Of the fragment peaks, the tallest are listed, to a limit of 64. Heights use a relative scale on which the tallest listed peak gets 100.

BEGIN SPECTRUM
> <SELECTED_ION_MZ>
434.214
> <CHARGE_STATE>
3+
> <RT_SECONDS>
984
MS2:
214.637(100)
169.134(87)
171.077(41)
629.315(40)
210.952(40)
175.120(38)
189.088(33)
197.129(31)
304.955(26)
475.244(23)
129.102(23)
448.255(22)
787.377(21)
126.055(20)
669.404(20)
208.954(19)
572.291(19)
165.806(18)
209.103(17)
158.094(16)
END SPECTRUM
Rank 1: ESPVTSAGPHYR (90%)
Modifications: none
Calculated monoisotopic mass: 1299.6208 Da
Bond coverage: 5 of 11
Protein's organism: Mycobacterium tuberculosis
Order not shown by the fragments: E1-T5, S6-A7, H10-Y11
Assigned peaks: y1 +R = 175.120, y3 +HY = 475.244, y4 +P = 572.291, y5 +G = 629.315, y7 +SA = 787.377, y1-NH3 = 158.094, a2 = 189.088

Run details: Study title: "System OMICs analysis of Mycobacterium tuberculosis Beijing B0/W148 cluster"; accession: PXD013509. In terms of species, the sample is from Mycobacterium tuberculosis. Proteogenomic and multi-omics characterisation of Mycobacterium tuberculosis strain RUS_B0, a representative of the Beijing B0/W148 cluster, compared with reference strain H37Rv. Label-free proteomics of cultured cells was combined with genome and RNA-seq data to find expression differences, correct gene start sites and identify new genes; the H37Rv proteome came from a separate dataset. Sample conditions: material: cells; medium: Middlebrook 7H9 with OADC; extract: whole-cell lysate, in-gel trypsin digest. Enzyme used for proteolysis: trypsin. Spectra were acquired on Q Exactive.